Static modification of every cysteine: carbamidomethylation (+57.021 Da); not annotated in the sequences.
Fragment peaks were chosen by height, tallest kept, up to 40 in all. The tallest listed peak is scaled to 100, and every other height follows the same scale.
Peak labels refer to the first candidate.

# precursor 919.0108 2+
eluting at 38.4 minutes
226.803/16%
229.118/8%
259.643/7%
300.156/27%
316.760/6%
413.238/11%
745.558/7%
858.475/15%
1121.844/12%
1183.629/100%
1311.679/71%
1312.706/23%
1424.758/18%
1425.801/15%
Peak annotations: 229.118 is b2+; 300.156 is b3+; 413.238 is b4+; 858.475 is y8+; 1183.629 is y11+; 1311.679 is y13+; 1424.758 is y14+
Leading candidate: VEALIGAPIDIISTGPDR
Confidence: highly likely, 90%
Other candidates: none in contention
Molecular formula: C81H137N21O27
Calculated monoisotopic mass: 1835.9993 Da
Mass error: +4.2 ppm
Intensity explained: 74%
Backbone bonds with an ion: 6 of 17
Observed mass: 1836.007 Da
Order not fixed by the main ion series: V1-E2, G6-A7, P8-D10, I11-R18

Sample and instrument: Digested with trypsin. Acquisition was done on Orbitrap Exploris 240.